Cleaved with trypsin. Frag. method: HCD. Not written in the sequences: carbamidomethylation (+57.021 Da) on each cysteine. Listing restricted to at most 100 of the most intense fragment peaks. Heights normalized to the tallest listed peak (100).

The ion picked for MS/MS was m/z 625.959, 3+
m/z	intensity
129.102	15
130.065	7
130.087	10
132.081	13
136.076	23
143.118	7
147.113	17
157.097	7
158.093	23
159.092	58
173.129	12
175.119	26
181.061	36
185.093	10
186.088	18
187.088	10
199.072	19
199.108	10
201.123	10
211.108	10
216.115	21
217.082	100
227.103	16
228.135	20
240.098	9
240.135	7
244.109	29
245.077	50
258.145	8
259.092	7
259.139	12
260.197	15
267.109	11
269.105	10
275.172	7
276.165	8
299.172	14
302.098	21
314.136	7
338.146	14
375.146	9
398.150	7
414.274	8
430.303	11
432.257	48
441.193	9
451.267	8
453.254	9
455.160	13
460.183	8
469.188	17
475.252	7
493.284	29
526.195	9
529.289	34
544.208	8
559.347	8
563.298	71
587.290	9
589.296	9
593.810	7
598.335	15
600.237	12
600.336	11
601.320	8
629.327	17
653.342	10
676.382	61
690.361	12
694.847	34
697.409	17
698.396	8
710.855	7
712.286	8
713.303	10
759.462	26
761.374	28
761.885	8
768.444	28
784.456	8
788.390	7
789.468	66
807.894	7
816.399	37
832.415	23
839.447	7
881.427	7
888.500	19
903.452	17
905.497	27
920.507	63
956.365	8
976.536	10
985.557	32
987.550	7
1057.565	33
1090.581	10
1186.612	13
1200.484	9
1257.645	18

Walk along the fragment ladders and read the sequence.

A neutral mass of 1874.855 Da follows from the precursor at m/z 625.959 with charge 3+.

y ladder (C-terminus first), start = water + proton (19.018):
y1 175.119: +156.101 = R
y2 276.165: +101.046 = T
y? 432.257: +156.092 = a gap that could be R, or G + V
y? 563.298: +131.041 = M
y? 676.382: +113.084 = L/I
y? 789.468: +113.086 = L/I
y? 920.507: +131.039 = M
y? 1057.565: +137.058 = H
y? 1186.612: +129.047 = E
y? 1257.645: +71.033 = A
Step from the final y ion to the whole peptide (MH+): 618.22 = a gap, left open

b ions, from the N-terminus, starting at a proton (1.007):
b2 245.077: +244.070 = a gap that could be D + E, or M(+15.99) + P
b3 302.098: +57.021 = G
b? 956.365: +654.267 = a gap, left open
b? 1200.484: +244.119 = a gap that could be F + P, or L/I + M

Across the two ladders, b 302.098 to the complement of y 1257.645: 317.13 = a gap that could be M + W

These steps get as far as [244.070]G[317.13]AEHMLLM[156.092]TR, leaving the gaps open. Read L as L or I.

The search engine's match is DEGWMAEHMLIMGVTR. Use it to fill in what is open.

DE weighs 244.070, for the gap of 244.070.
WM weighs 317.120, for the gap of 317.13.
GV weighs 156.090, for the gap of 156.092.
Total: 1874.848 Da calculated, 1874.855 Da from the precursor.

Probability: 99%
Labelled peaks: 175.119 -> y1; 276.165 -> y2; 432.257 -> y4; 563.298 -> y5; 676.382 -> y6; 789.468 -> y7; 920.507 -> y8; 1057.565 -> y9; 529.289 -> y9++; 1186.612 -> y10; 593.810 -> y10++; 1257.645 -> y11; 629.327 -> y11++; 694.847 -> y12++; 816.399 -> y14++; 245.077 -> b2; 302.098 -> b3; 956.365 -> b8; 544.208 -> b9++; 1200.484 -> b10; 158.093 -> y1-NH3; 259.139 -> y2-NH3; 217.082 -> a2; 129.102 -> int. GV-CO; 157.097 -> int. GV; 173.129 -> int. VT-CO; 201.123 -> int. VT; 216.115 -> int. GW-CO; 240.135 -> int. GVT-H2O; 244.109 -> int. GW; 258.145 -> int. GVT; 267.109 -> int. EH; 269.105 -> int. HM; 338.146 -> int. AEH; 375.146 -> int. GWM; 398.150 -> int. EHM; 469.188 -> int. MAEH; 159.092 -> imm W